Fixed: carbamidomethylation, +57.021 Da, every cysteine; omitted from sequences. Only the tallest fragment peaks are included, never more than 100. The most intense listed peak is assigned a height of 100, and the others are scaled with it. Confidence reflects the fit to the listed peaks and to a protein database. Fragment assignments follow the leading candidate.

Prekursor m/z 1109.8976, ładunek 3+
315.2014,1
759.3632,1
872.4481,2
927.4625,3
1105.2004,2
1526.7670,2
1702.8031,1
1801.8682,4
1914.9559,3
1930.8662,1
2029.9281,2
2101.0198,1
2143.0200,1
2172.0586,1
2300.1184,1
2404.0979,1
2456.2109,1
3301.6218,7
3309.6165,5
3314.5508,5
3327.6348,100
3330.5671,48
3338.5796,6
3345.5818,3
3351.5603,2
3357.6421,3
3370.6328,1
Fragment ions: 315.2014: y3 | 759.3632: y7 | 872.4481: y8 | 1702.8031: b16 | 1801.8682: b17 | 1914.9559: b18 | 2101.0198: b20 | 2172.0586: b21 | 2300.1184: b22 | 2456.2109: b23 | 3327.6348: prec
Proposed peptide: NGFIQSLKDDPSQSANVLGEAQK[Formyl]LNDSQAPK
ID confidence: weak, 40%
Measured neutral mass: 3326.671 Da

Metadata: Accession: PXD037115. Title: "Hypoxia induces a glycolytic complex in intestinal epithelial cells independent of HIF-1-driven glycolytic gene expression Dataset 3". Sample: Homo sapiens. The study asks how hypoxia promotes glycolysis beyond HIF-1-driven transcription of glycolytic enzymes. Rate-limiting glycolytic enzymes were immunoprecipitated from Caco-2 intestinal epithelial cells kept in normoxia or hypoxia (1% O2), and their interactomes were analysed by mass spectrometry. Sample conditions: strain: Caco-2; material: cells. The digestion used trypsin. Instrument used: Q Exactive. Fragments with a clear isotope pattern were recalculated as singly charged ions.